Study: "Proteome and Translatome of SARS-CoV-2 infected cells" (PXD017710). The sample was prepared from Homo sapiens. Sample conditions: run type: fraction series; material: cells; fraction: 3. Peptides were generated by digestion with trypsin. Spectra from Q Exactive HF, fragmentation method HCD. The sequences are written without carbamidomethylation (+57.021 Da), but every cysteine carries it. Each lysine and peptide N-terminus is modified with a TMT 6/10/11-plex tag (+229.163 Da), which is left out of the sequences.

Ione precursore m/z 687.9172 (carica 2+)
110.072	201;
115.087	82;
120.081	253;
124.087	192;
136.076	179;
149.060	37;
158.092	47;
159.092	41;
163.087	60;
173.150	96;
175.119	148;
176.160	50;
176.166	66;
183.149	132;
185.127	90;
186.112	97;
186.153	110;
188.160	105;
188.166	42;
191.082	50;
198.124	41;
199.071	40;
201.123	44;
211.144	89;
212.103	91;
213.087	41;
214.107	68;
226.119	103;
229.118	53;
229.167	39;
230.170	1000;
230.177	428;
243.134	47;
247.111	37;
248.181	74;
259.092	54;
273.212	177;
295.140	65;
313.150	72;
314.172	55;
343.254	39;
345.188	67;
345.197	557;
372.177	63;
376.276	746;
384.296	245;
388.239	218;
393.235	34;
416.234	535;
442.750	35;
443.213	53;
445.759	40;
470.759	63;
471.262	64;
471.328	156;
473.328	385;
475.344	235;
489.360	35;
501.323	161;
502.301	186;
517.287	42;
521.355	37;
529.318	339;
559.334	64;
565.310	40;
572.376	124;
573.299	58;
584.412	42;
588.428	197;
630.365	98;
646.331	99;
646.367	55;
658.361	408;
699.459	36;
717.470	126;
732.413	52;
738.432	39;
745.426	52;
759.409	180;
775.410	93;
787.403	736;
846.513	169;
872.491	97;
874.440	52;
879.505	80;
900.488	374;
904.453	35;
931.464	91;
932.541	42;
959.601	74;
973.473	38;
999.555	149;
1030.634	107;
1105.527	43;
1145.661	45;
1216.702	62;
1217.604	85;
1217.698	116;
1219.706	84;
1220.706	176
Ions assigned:
376.28 y1 +K
475.34 y2 +V
588.43 y3 +L
717.47 y4 +E
846.51 y5 +E
959.60 y6 +I
1030.63 y7 +A
345.20 b1 +D
416.23 b2 +A
529.32 b3 +I
658.36 b4 +E
787.40 b5 +E
900.49 b6 +L
999.56 b7 +V
699.46 y4-H2O
388.24 a2
501.32 a3
630.37 a4
759.41 a5
872.49 a6
314.17 internal AIE
372.18 internal IEE
443.21 internal AIEE
230.17 tag ion
Leading candidate: DAIEELVK
Est. probability: 99%
Modifications: only the fixed ones
Calculated mass: 1373.8172 Da
Intensity explained: 50%
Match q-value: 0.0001
Protein: Double-strand break repair protein MRE11 (MRE11, P49959)
Position in protein: 468-475
Observed mass: 1373.820 Da